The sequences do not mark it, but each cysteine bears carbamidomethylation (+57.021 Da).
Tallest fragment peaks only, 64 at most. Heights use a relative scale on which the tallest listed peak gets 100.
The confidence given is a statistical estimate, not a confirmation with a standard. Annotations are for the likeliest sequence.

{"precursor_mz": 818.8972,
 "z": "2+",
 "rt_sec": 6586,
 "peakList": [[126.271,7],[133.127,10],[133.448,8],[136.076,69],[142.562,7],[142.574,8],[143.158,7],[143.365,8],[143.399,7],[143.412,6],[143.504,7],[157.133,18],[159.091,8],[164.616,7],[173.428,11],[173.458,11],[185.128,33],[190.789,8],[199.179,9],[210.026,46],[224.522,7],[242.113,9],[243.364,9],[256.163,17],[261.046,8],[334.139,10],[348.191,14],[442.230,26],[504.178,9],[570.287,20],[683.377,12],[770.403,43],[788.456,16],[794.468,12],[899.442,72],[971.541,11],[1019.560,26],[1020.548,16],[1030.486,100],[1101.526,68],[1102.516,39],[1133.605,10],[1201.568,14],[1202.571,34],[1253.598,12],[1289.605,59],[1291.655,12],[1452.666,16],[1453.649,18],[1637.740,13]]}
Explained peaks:
mz,ion
256.163,y2
442.230,y4
570.287,y5
683.377,y6
770.403,y7
899.442,y8
1030.486,y9
1101.526,y10
1202.571,y11
1289.605,y12
185.128,b2
348.191,b3
1452.666,b14
157.133,a2
136.076,Y immonium
Assignment: ALYSTAMESIQGEAR(+10.01)
Estimated probability: 99%
Modifications: a heavy SILAC label on R15
Monoisotopic mass: 1635.7802 Da
Matched intensity: 58%
Backbone bonds with an ion: 12 of 14
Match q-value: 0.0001
Observed mass: 1635.780 Da

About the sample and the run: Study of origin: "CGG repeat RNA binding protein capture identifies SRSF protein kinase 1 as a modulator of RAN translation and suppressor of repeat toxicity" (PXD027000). Biological source: Homo sapiens. Experimental condition: strain: HEK293T; material: cells; extract: FLAG pull-down of PP7-tagged RNA. The proteins had been digested by trypsin. How were the spectra acquired? On Orbitrap Fusion, using HCD.